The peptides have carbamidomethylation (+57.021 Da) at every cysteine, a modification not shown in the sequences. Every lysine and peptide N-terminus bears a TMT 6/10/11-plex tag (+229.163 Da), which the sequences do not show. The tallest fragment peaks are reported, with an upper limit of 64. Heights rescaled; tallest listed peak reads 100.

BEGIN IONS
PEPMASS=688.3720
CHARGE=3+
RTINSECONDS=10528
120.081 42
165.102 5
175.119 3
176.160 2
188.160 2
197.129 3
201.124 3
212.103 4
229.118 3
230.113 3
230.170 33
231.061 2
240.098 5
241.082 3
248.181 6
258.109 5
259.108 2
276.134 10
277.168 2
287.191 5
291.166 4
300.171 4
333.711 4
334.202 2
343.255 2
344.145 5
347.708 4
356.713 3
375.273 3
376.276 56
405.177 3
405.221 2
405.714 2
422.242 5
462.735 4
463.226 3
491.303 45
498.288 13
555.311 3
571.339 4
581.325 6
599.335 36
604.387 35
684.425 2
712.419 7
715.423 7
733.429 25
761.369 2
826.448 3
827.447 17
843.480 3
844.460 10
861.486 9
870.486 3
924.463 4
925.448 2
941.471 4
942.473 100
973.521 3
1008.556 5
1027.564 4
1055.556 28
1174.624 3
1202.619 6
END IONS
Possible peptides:
1) GPNTLDDLFQELDK	0.99
Modified residues: only the fixed ones
Molecular formula: C86[13C]8H149N19[15N]2O30
Theoretical neutral mass: 2062.0988 Da
Cleavages seen: 12 of 13
Protein's organism: Homo sapiens
Precursor neutral mass: 2062.094 Da
Annotation: 376.276: y1 | 491.303: y2 | 604.387: y3 | 733.429: y4 | 861.486: y5 | 1008.556: y6 | 287.191: b1 | 498.288: b3 | 599.335: b4 | 712.419: b5 | 827.447: b6 | 942.473: b7 | 1055.556: b8 | 1202.619: b9 | 715.423: y4-H2O | 843.480: y5-H2O | 844.460: y5-NH3 | 422.242: y5-H2O++ | 581.325: b4-H2O | 924.463: b7-H2O | 925.448: b7-NH3 | 571.339: a4 | 684.425: a5 | 1027.564: a8 | 1174.624: a9 | 201.124: internal-LD-CO | 212.103: internal-PN | 229.118: internal-LD | 230.113: internal-QE-CO | 231.061: internal-DD | 240.098: internal-QE-H2O | 258.109: internal-QE | 276.134: internal-FQ | 344.145: internal-LDD | 405.177: internal-FQE | 120.081: immonium F | 230.170: cleaved tag

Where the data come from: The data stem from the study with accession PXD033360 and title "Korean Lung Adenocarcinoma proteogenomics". The specimen is from Homo sapiens. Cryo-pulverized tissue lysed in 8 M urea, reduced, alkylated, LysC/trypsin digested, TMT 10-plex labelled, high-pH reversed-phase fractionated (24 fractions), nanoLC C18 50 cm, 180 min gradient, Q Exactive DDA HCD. Sample details: material: lung tissue; clinical group: never-smoker lung adenocarcinoma without EGFR or ALK alteration; extract: tryptic peptides, high-pH reversed-phase fraction, global proteome; fraction: 15. Digestion: trypsin. For these measurements the instrument was Q Exactive and fragmentation was done by HCD.